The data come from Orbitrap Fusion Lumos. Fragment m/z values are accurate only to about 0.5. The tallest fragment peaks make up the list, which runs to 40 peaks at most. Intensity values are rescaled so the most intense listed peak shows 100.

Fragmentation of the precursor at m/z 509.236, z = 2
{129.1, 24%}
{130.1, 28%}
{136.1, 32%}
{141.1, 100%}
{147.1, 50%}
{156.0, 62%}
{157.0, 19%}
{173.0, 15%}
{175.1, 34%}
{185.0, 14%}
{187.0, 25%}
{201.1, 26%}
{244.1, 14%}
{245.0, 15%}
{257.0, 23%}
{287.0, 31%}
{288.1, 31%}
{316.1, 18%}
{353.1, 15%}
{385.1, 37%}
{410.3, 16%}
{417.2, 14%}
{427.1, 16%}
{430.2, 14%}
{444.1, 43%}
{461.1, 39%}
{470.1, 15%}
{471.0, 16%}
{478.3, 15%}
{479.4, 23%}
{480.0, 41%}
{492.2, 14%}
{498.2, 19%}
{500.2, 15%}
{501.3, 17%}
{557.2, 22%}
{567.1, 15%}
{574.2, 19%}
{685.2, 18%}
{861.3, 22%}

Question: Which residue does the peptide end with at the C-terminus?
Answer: K, lysine.

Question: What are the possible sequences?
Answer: EDAKLS[Phospho]FK (highly likely)

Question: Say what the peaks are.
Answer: 147.1 y1, 444.1 b4, 461.1 y3, 288.1 a3, 130.1 y1-NH3, 129.1 y1-H2O, 557.2 b5 or y4-NH3, 574.2 y4, 316.1 b3, 427.1 b4-NH3, 245.0 b2, 500.2 parent-H2O++

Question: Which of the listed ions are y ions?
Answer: y1, y3 and y4.